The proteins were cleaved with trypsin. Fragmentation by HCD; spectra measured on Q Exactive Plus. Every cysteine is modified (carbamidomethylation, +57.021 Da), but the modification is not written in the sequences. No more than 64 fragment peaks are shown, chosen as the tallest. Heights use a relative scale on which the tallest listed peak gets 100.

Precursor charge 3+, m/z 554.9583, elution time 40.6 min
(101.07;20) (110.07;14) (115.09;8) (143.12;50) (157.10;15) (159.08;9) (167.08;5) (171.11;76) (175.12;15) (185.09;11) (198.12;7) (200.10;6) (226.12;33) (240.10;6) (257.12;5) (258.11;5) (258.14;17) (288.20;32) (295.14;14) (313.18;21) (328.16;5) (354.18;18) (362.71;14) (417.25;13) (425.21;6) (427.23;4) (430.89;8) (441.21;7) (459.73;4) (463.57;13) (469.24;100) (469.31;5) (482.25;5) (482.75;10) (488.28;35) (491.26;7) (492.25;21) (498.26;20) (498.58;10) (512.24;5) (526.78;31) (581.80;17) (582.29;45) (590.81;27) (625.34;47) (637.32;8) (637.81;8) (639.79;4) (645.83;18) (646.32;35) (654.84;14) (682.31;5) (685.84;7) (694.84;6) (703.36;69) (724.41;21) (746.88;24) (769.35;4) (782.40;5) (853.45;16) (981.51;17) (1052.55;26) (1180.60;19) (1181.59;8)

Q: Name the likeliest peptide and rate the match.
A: VASPQQAQEVHAEIR (99%)

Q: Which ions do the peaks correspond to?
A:
m/z 101.07: immonium Q
m/z 110.07: immonium H
m/z 143.12: a(2)
m/z 157.10: internal SP-CO
m/z 159.08: internal AS
m/z 167.08: internal SP-H2O
m/z 171.11: b(2)
m/z 175.12: y(1)
m/z 185.09: internal SP
m/z 198.12: internal PQ-CO
m/z 200.10: internal QA
m/z 226.12: internal PQ
m/z 240.10: internal QE-H2O
m/z 257.12: internal QQ
m/z 258.11: internal QE
m/z 258.14: b(3)
m/z 288.20: y(2)
m/z 313.18: y(5)++
m/z 328.16: internal QQA
m/z 354.18: internal PQQ
m/z 362.71: y(6)++
m/z 417.25: y(3)
m/z 425.21: internal PQQA
m/z 427.23: y(7)++
m/z 441.21: internal SPQQ
m/z 469.24: y(12)+++
m/z 482.25: y(8)-H2O++
m/z 482.75: y(8)-NH3++
m/z 488.28: y(4)
m/z 491.26: y(8)++
m/z 498.26: y(13)+++
m/z 526.78: y(9)++
m/z 581.80: y(10)-H2O++
m/z 582.29: y(10)-NH3++
m/z 590.81: y(10)++
m/z 625.34: y(5)
m/z 645.83: y(11)-H2O++
m/z 646.32: y(11)-NH3++
m/z 654.84: y(11)++
m/z 682.31: internal PQQAQE
m/z 694.84: y(12)-NH3++
m/z 703.36: y(12)++
m/z 724.41: y(6)
m/z 746.88: y(13)++
m/z 782.40: y(14)++
m/z 853.45: y(7)
m/z 981.51: y(8)
m/z 1052.55: y(9)
m/z 1180.60: y(10)